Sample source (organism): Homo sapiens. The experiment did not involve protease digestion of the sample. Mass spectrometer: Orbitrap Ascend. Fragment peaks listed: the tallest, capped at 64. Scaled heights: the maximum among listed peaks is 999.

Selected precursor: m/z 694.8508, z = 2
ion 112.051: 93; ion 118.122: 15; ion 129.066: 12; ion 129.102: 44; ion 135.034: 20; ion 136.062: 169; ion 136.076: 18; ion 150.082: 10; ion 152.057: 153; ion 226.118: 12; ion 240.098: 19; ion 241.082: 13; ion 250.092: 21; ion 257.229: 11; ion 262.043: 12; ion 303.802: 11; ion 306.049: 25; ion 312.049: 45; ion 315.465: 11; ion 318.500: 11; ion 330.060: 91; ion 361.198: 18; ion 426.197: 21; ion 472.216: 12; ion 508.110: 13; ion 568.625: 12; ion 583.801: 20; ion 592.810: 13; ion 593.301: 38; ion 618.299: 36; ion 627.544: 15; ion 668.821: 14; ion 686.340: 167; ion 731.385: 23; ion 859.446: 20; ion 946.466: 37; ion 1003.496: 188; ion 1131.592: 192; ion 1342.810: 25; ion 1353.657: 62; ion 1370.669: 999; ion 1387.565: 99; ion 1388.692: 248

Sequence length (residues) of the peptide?
Residue count: 11.

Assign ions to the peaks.
361.198 [y2] | 618.299 [y4] | 731.385 [y5] | 859.446 [y6] | 946.466 [y7] | 1003.496 [y8] | 1131.592 [y9] | 592.810 [b10++] | 240.098 [b2-H2O] | 241.082 [b2-NH3] | 426.197 [b4-NH3] | 583.801 [b10-H2O++] | 686.340 [precursor-NH3++] | 1388.692 [precursor]

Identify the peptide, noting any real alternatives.
QEKGSQLQERW
Estimated probability: 99%